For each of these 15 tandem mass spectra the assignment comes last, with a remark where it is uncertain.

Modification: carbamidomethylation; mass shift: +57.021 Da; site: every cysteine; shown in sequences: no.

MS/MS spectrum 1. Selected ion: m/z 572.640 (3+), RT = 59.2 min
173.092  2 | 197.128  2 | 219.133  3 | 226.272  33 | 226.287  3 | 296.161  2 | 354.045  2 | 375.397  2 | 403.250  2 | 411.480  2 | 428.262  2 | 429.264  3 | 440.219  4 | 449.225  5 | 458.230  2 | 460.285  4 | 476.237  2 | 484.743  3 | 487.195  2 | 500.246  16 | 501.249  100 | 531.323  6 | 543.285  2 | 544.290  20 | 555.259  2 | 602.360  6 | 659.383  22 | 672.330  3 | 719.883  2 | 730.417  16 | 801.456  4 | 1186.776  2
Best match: QLQSSGAAATAAGAATLAR
How sure: highly likely
Modifications: none
Theoretical neutral mass: 1714.8962 Da
Bond coverage: 7 of 18
Organism: Chlamydomonas reinhardtii
Order not shown by the fragments: Q1-A7, A8-T10, T16-R19
Ions assigned: 460.29 -> y4, 531.32 -> y5, 602.36 -> y6, 659.38 -> y7, 672.33 -> b7, 730.42 -> y8, 801.46 -> y9

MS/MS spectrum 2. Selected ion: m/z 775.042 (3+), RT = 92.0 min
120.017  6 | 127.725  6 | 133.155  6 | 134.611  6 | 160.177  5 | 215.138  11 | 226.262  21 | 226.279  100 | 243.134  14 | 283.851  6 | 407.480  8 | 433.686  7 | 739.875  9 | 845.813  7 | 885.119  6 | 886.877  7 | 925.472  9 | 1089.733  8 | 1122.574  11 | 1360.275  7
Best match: LEACEELGDAISAAGDKDFALK
How sure: about even
Ions assigned: 215.14 -> a2, 243.13 -> b2, 739.88 -> y15++, 925.47 -> y18++, 1122.57 -> y11

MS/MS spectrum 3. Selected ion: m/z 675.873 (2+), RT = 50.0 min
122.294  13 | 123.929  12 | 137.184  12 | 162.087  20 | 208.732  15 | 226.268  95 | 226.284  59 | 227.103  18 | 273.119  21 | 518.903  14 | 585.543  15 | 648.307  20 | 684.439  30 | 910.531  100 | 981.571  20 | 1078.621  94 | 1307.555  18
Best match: SGQPAPEPVIVTR
How sure: highly likely
Modifications: none
Theoretical neutral mass: 1349.7303 Da
Bond coverage: 4 of 12
Organism: Chlamydomonas reinhardtii
Order not shown by the fragments: S1-Q3, P6-E7, P8-R13
Ions assigned: 227.10 -> internal PE, 273.12 -> b3, 684.44 -> y6, 910.53 -> y8, 981.57 -> y9, 1078.62 -> y10

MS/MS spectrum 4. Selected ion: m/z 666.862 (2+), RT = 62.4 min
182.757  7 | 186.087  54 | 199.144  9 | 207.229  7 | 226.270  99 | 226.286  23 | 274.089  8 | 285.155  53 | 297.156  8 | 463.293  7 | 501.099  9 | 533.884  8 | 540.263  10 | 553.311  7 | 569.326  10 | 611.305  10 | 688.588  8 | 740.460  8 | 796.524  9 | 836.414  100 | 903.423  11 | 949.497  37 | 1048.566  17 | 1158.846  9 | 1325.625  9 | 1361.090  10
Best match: ANVVLPGAAYTEK
How sure: almost certain
Modifications: none
Theoretical neutral mass: 1331.7085 Da
Bond coverage: 6 of 12
Order not shown by the fragments: A1-N2, P6-A8, Y10-K13
Ions assigned: 186.09 -> b2, 199.14 -> internal VV, 285.16 -> b3, 297.16 -> internal PGAA, 540.26 -> y4, 611.31 -> y5, 836.41 -> y8, 949.50 -> y9, 1048.57 -> y10

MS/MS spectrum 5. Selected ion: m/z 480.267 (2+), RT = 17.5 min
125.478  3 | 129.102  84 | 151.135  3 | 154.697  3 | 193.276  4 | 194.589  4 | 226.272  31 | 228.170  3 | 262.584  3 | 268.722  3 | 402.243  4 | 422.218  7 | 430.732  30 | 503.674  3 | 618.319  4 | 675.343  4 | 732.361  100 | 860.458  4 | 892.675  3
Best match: VKGGSEVAGR
How sure: almost certain
Modifications: none
Theoretical neutral mass: 958.5196 Da
Bond coverage: 5 of 9
Organism: Chlamydomonas reinhardtii
Order not shown by the fragments: S5-E6, V7-R10
Ions assigned: 228.17 -> b2, 402.24 -> y4, 422.22 -> y9-NH3++, 430.73 -> y9++, 618.32 -> y6, 675.34 -> y7, 732.36 -> y8, 860.46 -> y9

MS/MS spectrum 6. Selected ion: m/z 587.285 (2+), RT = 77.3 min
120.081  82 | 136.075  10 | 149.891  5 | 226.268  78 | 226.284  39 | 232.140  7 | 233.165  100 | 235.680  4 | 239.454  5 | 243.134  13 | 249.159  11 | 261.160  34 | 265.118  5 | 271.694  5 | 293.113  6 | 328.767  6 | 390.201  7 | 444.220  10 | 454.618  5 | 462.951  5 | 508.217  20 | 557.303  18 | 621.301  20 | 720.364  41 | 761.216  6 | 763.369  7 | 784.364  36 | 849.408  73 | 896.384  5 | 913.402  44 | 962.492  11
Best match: FLEYLEM[Oxidation]GR
How sure: almost certain
Modifications: oxidation on M7
Theoretical neutral mass: 1172.5536 Da
Bond coverage: 5 of 8
Organism: Chlamydomonas reinhardtii
Order not shown by the fragments: F1-L2, E6-M7, G8-R9
Ions assigned: 120.08 -> imm F, 136.08 -> imm Y, 232.14 -> y2, 233.17 -> a2, 243.13 -> internal LE, 261.16 -> b2, 265.12 -> internal EY-CO, 293.11 -> internal EY, 390.20 -> b3, 444.22 -> y4-CH4SO, 508.22 -> y4, 557.30 -> y5-CH4SO, 621.30 -> y5, 720.36 -> y6-CH4SO, 784.36 -> y6, 849.41 -> y7-CH4SO, 896.38 -> y7-NH3, 913.40 -> y7, 962.49 -> y8-CH4SO

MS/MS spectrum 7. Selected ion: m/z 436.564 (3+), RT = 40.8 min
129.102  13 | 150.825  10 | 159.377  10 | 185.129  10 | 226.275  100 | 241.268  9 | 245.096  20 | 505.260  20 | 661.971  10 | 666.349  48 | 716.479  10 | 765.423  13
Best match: IANPM[Oxidation]VPGIHDK
How sure: highly likely
Modifications: oxidation on M5
Theoretical neutral mass: 1306.6704 Da
Bond coverage: 4 of 11
Organism: Chlamydomonas reinhardtii
Order not shown by the fragments: I1-A2, P4-M5, P7-K12
Ions assigned: 129.10 -> y1-H2O, 185.13 -> b2, 505.26 -> y9++, 666.35 -> y6, 765.42 -> y7

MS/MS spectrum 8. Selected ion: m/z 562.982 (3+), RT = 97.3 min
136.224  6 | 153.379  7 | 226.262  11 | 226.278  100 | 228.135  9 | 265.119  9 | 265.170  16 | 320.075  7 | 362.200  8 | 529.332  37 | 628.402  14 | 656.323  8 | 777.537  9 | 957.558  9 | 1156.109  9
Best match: EYLNLPSEIVPATLK
How sure: about even
Ions assigned: 265.12 -> a2, 265.17 -> y5++, 529.33 -> y5, 628.40 -> y6, 957.56 -> y9

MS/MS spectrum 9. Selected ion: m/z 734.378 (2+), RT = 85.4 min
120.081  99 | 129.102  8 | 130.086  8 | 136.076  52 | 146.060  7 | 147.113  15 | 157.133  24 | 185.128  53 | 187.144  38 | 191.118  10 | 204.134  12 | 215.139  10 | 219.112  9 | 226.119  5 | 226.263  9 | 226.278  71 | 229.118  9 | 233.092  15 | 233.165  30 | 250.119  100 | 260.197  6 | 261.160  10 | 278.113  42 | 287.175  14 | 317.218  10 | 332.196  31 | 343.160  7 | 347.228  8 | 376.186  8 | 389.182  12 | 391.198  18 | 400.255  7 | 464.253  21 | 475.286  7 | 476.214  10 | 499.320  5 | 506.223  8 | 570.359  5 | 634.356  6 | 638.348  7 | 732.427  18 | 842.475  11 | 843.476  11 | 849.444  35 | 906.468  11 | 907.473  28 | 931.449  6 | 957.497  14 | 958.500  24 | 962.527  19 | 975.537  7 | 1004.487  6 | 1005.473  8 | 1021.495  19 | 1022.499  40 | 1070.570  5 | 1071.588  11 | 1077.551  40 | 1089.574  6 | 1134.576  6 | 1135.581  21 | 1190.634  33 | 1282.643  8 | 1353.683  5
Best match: NYLDLNPYQSLK
How sure: almost certain
Modifications: none
Theoretical neutral mass: 1466.7405 Da
Bond coverage: 9 of 11
Organism: Chlamydomonas reinhardtii
Order not shown by the fragments: N1-Y2, N6-P7
Ions assigned: 129.10 -> y1-H2O, 130.09 -> y1-NH3, 136.08 -> imm Y, 147.11 -> y1, 250.12 -> a2, 260.20 -> y2, 278.11 -> b2, 343.16 -> internal DLN, 347.23 -> y3, 389.18 -> internal PYQ, 391.20 -> b3, 475.29 -> y4, 476.21 -> internal PYQS, 506.22 -> b4, 638.35 -> y5, 849.44 -> y7, 962.53 -> y8, 1077.55 -> y9, 1190.63 -> y10

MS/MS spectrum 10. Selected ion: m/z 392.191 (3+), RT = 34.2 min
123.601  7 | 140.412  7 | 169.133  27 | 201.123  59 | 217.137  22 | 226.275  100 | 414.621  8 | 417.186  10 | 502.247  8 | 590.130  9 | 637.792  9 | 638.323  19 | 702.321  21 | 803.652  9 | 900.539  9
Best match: DIIMAEHM[Oxidation]AK
How sure: highly likely
Modifications: oxidation on M8
Theoretical neutral mass: 1173.5522 Da
Bond coverage: 3 of 9
Organism: Chlamydomonas reinhardtii
Order not shown by the fragments: D1-I3, A5-E6, H7-K10
Ions assigned: 201.12 -> a2, 417.19 -> y7++, 502.25 -> y4, 638.32 -> y6-CH4SO, 702.32 -> y6

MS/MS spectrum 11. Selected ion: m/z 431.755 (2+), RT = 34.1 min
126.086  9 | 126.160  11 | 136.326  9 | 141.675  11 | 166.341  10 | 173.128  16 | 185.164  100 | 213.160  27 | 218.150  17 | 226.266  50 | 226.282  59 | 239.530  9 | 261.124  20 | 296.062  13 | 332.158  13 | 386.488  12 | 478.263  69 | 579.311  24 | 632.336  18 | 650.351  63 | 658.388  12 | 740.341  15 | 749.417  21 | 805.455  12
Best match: IVATPYAK
How sure: almost certain
Modifications: none
Theoretical neutral mass: 861.4960 Da
Bond coverage: 5 of 7
Organism: Chlamydomonas reinhardtii
Order not shown by the fragments: P5-Y6, A7-K8
Ions assigned: 185.16 -> a2, 213.16 -> b2, 218.15 -> y2, 261.12 -> internal PY, 332.16 -> internal PYA, 478.26 -> y4, 579.31 -> y5, 632.34 -> y6-H2O, 650.35 -> y6, 749.42 -> y7

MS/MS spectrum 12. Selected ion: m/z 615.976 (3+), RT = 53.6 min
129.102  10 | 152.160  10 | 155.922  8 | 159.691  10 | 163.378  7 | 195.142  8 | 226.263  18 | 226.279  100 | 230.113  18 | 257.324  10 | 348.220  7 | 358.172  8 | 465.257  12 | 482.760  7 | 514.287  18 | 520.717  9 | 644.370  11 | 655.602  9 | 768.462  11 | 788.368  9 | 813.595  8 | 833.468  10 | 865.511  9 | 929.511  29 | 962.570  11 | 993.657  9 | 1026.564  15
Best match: TQQYNANPPPNM[Oxidation]TLLK
How sure: highly likely
Modifications: oxidation on M12
Theoretical neutral mass: 1844.9091 Da
Bond coverage: 4 of 15
Organism: Chlamydomonas reinhardtii
Order not shown by the fragments: T1-Q2, Y4-N7, P9-K16
Ions assigned: 129.10 -> y1-H2O, 230.11 -> b2, 358.17 -> b3, 465.26 -> y8++, 768.46 -> y7-CH4SO, 865.51 -> y8-CH4SO, 929.51 -> y8, 962.57 -> y9-CH4SO, 1026.56 -> y9

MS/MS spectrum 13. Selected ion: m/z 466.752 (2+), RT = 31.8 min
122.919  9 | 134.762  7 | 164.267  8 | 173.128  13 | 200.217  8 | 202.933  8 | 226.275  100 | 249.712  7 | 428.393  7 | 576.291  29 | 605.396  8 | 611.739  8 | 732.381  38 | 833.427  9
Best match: VTGVCAAVR
How sure: highly likely
Modifications: only the fixed ones
Theoretical neutral mass: 931.4909 Da
Bond coverage: 3 of 8
Organism: Chlamydomonas reinhardtii
Order not shown by the fragments: G3-V4, C5-R9
Ions assigned: 173.13 -> a2, 576.29 -> y5, 732.38 -> y7, 833.43 -> y8

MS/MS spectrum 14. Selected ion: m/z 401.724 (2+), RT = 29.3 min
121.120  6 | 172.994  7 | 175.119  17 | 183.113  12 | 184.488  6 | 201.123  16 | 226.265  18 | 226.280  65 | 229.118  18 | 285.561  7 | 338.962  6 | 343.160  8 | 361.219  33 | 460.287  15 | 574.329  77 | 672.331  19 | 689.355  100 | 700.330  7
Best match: IDNVSVR
How sure: almost certain
Modifications: none
Theoretical neutral mass: 801.4345 Da
Bond coverage: 5 of 6
Organism: Chlamydomonas reinhardtii
Order not shown by the fragments: S5-V6
Ions assigned: 175.12 -> y1, 201.12 -> a2, 229.12 -> b2, 343.16 -> b3, 361.22 -> y3, 460.29 -> y4, 574.33 -> y5, 672.33 -> y6-NH3, 689.36 -> y6

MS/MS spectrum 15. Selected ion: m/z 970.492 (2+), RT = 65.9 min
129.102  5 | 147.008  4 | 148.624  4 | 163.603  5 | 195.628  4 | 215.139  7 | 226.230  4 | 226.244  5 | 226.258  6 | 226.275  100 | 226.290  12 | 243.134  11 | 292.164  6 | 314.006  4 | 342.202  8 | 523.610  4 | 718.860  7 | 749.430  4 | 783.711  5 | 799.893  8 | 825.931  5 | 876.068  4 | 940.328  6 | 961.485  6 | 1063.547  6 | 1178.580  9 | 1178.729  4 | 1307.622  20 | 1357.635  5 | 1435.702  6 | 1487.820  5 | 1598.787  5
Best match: ELVYKEDGQEYAQVIR
How sure: highly likely
Modifications: none
Theoretical neutral mass: 1938.9687 Da
Bond coverage: 6 of 15
Organism: Chlamydomonas reinhardtii
Order not shown by the fragments: E1-L2, Y4-K5, G8-E10, Y11-R16
Ions assigned: 215.14 -> a2, 243.13 -> b2, 342.20 -> b3, 749.43 -> y6, 799.89 -> y13++, 961.49 -> prec-H2O++, 1063.55 -> y9, 1178.58 -> y10, 1307.62 -> y11, 1598.79 -> y13

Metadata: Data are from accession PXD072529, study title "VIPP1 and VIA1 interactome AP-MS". The study covers Synechocystis sp. PCC 6803 and Chlamydomonas reinhardtii. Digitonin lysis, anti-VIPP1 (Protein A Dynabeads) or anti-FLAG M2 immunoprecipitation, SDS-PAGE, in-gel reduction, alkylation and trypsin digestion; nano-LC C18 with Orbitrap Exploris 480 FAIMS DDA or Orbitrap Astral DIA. Experimental condition: extract: co-immunoprecipitation eluate, in-gel trypsin digest. Digestion: trypsin. Spectra were acquired by HCD fragmentation.